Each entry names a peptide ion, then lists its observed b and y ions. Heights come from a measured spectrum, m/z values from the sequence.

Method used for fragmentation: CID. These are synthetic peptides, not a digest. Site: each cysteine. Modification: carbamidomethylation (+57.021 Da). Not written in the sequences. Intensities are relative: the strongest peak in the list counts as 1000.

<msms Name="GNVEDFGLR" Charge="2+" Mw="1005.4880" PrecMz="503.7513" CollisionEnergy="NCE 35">
<peak_mz>172.0717 175.1190 271.1401 288.2030 304.1635 345.2245 400.1827 418.2191 475.2405 492.2929 515.2096 607.3198 662.2780 719.2995 736.3624 832.3835 835.4308 949.4738</peak_mz>
<height>219 53 231 48 1 234 138 229 39 223 48 583 79 31 1000 70 366 1</height>
<annotation>"b2" "y1" "b3" "y2" "y5++" "y3" "b4" "y7++" "y8++" "y4" "b5" "y5" "b6" "b7" "y6" "b8" "y7" "y8"</annotation>
</msms>

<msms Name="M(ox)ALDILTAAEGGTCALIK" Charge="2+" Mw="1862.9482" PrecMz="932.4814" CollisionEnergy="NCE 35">
<peak_mz>260.1969 332.1638 373.2809 444.3181 447.1908 474.7446 510.2632 560.2748 596.3055 604.3487 652.8476 673.3589 705.3964 709.3896 762.4178 766.9031 774.4066 819.4393 823.4451 845.4437 916.4808 948.4819 1019.5190 1045.5234 1090.5562 1102.5449 1159.5664 1191.6038 1260.6140 1304.6879 1417.7720 1420.6447 1491.6818 1532.7988 1604.7659 1645.8829 1716.9200 1717.8500</peak_mz>
<height>4 32 58 62 128 7 3 175 5 119 9 202 145 10 374 6 199 1000 31 422 323 648 963 436 571 207 82 741 77 492 103 40 77 120 195 28 7 280</height>
<annotation>"y2" "b3" "y3" "y4" "b4" "y9++" "y10++" "b5" "y12++" "y5" "y13++" "b6" "y6" "y14++" "y7" "y15++" "b7" "y8" "y16++" "b8" "b9" "y9" "y10" "b10" "y11" "b11" "b12" "y12" "b13" "y13" "y14" "b14" "b15" "y15" "b16" "y16" "y17" "b17"</annotation>
</msms>

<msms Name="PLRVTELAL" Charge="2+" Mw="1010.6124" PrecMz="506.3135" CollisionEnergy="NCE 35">
<peak_mz>203.1390 211.1441 284.1843 316.2231 348.7056 367.2452 401.2451 405.2476 440.7662 445.2657 457.7871 466.3136 546.3134 567.3613 645.3818 696.4039 801.4828 809.4880 880.5251 914.5670</peak_mz>
<height>107 5 10 21 129 58 3 383 1000 15 2 27 6 56 10 125 20 297 229 4</height>
<annotation>"y2" "b2" "b5++" "y3" "b6++" "b3" "y7++" "b7++" "b8++" "y4" "y8++" "b4" "y5" "b5" "y6" "b6" "y7" "b7" "b8" "y8"</annotation>
</msms>

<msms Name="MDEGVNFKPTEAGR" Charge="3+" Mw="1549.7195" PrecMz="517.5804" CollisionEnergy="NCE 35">
<peak_mz>175.1190 232.1404 247.0747 303.1775 315.6639 376.1173 379.7114 432.2201 433.1388 453.2456 461.2104 509.7368 510.2671 532.2072 533.2678 559.8013 560.2606 588.3120 624.7819 630.3206 646.2501 652.8333 660.3005 710.3468 758.4155 793.3185 905.4839 921.4135 1019.5269 1118.5953 1119.5139</peak_mz>
<height>4 1 137 21 66 58 42 14 20 39 8 8 241 38 21 46 32 299 3 150 10 467 6 1000 9 28 3 15 2 1 1</height>
<annotation>"y1" "y2" "b2" "y3" "y6++" "b3" "y7++" "y4" "b4" "y8++" "b8++" "b9++" "y9++" "b5" "y5" "y10++" "b10++" "y11++" "b11++" "y6" "b6" "y12++" "b12++" "y13++" "y7" "b7" "y8" "b8" "y9" "y10" "b10"</annotation>
</msms>

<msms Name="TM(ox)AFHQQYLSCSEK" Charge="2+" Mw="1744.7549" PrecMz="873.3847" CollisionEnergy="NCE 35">
<peak_mz>249.0903 276.1554 320.1275 363.1874 467.1959 512.2213 523.2181 568.7633 571.7610 604.2548 610.2501 612.2793 640.2904 692.2947 713.8246 723.3342 732.3134 735.8107 749.3432 800.3320 860.3719 886.3975 1014.4561 1023.4353 1136.5193 1142.5146 1223.5514 1279.5736 1383.5820 1497.6791 1599.6566</peak_mz>
<height>10 23 102 180 85 107 243 58 10 438 1000 65 470 40 265 411 203 73 769 59 321 427 514 319 611 799 139 958 92 195 189</height>
<annotation>"b2" "y2" "b3" "y3" "b4" "b8++" "y4" "b9++" "y9++" "b5" "y5" "b10++" "y10++" "b11++" "y11++" "y6" "b6" "b12++" "y12++" "b13++" "b7" "y7" "y8" "b8" "b9" "y9" "b10" "y10" "b11" "y12" "b13"</annotation>
</msms>